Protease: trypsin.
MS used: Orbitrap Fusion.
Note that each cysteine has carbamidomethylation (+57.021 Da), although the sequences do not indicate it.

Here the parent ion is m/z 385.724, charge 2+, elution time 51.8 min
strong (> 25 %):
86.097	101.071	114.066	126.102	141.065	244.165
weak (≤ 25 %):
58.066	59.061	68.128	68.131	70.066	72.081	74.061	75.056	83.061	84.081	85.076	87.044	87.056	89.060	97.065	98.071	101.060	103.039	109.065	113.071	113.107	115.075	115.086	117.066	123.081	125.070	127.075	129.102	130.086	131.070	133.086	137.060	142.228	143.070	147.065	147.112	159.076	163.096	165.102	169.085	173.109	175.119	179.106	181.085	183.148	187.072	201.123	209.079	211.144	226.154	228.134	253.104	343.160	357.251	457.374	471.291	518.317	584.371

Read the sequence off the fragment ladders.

For precursor m/z 385.724 and charge 2+: neutral mass 769.433 Da.

From a start of water plus a proton (19.018), the y ions read from the C-terminal end:
y1 147.112: +128.094 = K
y2 244.165: +97.053 = P
y3 357.251: +113.086 = L/I
y4 471.291: +114.040 = N
y5 584.371: +113.080 = L/I
The whole peptide (MH+) lies 186.07 above the last y ion, matching a gap (could be W, or A + D, or E + G, in either order)

What the steps support is <gap 186.07>LNLPK; they leave the rest open. Any L could be I.

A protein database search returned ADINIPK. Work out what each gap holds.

AD accounts for the 186.07 gap (calc. 186.064).
The whole peptide comes to 769.433 Da, against 769.433 measured.

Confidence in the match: 0.98
Fragment matches: 70.066 = imm. P, 84.081 = imm. K-NH3, 86.097 = imm. L/I, 87.056 = imm. N, 129.102 = y1-H2O, 130.086 = y1-NH3, 147.112 = y1, 159.076 = a2, 187.072 = b2, 226.154 = y2-H2O, 244.165 = y2, 343.160 = int DIN, 357.251 = y3, 471.291 = y4, 584.371 = y5